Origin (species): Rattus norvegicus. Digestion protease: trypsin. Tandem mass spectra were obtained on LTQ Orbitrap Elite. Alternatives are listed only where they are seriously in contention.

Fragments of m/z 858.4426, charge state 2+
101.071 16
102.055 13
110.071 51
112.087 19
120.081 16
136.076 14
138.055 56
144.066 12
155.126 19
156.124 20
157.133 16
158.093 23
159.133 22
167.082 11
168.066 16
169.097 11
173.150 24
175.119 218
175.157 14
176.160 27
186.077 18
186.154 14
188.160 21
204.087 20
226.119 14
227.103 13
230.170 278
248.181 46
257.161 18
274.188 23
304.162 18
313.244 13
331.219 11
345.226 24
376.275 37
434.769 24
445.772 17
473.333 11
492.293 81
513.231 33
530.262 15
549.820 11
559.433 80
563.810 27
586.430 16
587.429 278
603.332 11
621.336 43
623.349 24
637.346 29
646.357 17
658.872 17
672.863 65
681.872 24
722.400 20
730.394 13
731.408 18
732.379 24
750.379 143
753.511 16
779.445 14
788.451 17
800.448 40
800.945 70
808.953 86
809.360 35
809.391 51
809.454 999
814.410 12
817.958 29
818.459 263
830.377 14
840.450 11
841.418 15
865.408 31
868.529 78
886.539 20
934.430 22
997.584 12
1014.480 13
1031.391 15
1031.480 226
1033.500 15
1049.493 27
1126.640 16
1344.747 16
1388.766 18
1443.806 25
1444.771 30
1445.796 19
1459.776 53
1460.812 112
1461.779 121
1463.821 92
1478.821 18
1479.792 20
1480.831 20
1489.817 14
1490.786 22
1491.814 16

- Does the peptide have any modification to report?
  Yes, record a TMT 6/10/11-plex tag on the N-terminus, a TMT 6/10/11-plex tag on K1 and phosphorylation on S3.

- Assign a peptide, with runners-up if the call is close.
  1. (tmt)-K(tmt)PS(ph)DEEFAVR - 99%

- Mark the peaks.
  Imm-E at 102.055, Imm-R-NH3 at 112.087, Imm-F at 120.081, y1-NH3 at 158.093, y1 at 175.119, whole tag at 230.170, y2-NH3 at 257.161, y2 at 274.188, y3 at 345.226, y4 at 492.293, a1 at 559.433, b6-H3PO4++ at 563.810, b1 at 587.429, y5 at 621.336, b7-H3PO4++ at 637.346, b8-H3PO4++ at 672.863, b9-H3PO4++ at 722.400, y6 at 750.379, precursor-H3PO4++ at 809.454, y7 at 865.408, b4-H3PO4 at 868.529, y8-H3PO4 at 934.430, y9-H3PO4 at 1031.480